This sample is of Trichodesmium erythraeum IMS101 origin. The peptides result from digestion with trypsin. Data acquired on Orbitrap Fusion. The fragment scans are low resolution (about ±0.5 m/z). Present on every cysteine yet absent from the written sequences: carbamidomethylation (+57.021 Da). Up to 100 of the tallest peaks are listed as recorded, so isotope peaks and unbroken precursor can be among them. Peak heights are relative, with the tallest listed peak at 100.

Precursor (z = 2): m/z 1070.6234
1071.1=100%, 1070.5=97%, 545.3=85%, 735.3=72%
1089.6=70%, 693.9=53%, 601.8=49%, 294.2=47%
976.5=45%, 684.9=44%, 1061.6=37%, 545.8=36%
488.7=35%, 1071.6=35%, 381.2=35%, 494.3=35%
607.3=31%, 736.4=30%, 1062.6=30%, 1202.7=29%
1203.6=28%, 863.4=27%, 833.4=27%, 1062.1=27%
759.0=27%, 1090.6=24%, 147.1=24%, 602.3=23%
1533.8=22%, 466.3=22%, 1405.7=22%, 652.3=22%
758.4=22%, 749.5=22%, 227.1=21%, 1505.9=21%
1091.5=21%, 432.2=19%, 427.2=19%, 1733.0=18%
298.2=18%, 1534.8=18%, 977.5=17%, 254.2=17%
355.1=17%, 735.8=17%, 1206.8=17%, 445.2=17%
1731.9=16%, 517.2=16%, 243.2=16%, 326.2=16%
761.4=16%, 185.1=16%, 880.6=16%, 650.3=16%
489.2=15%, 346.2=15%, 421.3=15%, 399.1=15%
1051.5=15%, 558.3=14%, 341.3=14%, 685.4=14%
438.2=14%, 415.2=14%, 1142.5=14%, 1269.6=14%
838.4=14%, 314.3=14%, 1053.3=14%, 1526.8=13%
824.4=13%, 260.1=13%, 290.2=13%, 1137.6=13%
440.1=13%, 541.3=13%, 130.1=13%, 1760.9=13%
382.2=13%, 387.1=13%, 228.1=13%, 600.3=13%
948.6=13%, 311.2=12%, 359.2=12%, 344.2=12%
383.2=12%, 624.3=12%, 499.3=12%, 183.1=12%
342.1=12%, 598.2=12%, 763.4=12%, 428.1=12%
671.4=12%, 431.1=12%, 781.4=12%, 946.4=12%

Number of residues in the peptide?
Peptide length = 19 residues.

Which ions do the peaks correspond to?
147.1 y1 | 294.2 y2 | 381.2 y3 | 494.3 y4 | 607.3 y5 | 736.4 y6 | 1051.5 y9 | 1405.7 y12 | 254.2 b2 | 466.3 b4 | 735.3 b7 | 863.4 b8 | 976.5 b9 | 488.7 b9 2+ | 1089.6 b10 | 1202.7 b11 | 601.8 b11 2+ | 1533.8 b14 | 602.3 b6-H2O | 438.2 a4 | 545.3 b5-H2O or b10 2+ | 1061.6 p-H2O 2+ | 382.2 y3 isotope | 977.5 b9 isotope | 1090.6 b10 isotope | 1534.8 b14 isotope

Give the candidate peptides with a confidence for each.
RPVLPGDQLILTTELLSFK [0.95]